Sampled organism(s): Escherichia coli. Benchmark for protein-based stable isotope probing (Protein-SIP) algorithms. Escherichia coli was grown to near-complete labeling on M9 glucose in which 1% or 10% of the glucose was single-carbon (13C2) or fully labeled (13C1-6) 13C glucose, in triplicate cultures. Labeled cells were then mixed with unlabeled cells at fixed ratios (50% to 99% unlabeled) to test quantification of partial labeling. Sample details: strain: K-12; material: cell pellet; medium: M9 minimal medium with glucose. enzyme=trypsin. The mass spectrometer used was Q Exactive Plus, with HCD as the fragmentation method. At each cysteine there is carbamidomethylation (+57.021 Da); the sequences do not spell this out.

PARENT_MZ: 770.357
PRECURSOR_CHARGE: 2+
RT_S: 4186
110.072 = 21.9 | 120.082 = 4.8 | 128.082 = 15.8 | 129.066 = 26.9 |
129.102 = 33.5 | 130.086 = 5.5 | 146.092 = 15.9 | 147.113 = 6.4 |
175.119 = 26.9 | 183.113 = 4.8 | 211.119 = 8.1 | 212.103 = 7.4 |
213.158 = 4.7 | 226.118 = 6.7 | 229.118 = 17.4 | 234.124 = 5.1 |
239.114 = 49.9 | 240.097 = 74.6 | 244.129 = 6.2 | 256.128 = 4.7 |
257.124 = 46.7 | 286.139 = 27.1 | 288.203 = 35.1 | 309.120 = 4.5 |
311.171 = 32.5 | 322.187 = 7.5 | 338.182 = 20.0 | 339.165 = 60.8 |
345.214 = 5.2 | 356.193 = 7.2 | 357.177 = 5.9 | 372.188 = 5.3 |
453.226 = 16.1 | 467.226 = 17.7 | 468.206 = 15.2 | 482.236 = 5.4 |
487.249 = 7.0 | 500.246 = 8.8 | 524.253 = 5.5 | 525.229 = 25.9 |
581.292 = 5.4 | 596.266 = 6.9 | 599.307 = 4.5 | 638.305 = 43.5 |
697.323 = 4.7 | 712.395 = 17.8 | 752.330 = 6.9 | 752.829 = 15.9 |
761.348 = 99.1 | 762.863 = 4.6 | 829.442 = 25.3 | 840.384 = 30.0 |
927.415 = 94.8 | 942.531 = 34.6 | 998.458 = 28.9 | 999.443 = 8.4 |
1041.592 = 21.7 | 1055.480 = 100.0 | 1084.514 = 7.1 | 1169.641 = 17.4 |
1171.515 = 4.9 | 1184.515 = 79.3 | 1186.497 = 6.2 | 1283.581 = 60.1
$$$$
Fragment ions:
175.12  y1 +R
322.19  y2 +F
453.23  y3 +M
581.29  y4 +Q
638.31  y5 +G
840.38  y7 +AM
927.42  y8 +S
998.46  y9 +A
1055.48  y10 +G
1184.52  y11 +E
1283.58  y12 +V
257.12  b2 +QQ
356.19  b3 +V
752.33  y6-NH3
697.32  y13-H2O^2
239.11  b2-H2O
240.10  b2-NH3
338.18  b3-H2O
339.17  b3-NH3
467.23  b4-H2O
468.21  b4-NH3
524.25  b5-H2O
525.23  b5-NH3
596.27  b6-NH3
761.35  precursor-H2O^2
129.07  GA internal
229.12  VE internal
286.14  VEG internal
357.18  QVE internal
120.08  Imm-F
Sequence: QQVEGASAMGQMFR
Confidence in the match: near certain
Modified residues: none
Elemental formula: C63H102N20O21S2
Monoisotopic mass: 1538.6970 Da
Protein match: Protein YdgA (ydgA, P77804)
Observed mass: 1538.699 Da
Stretches of unproven order: A8-M9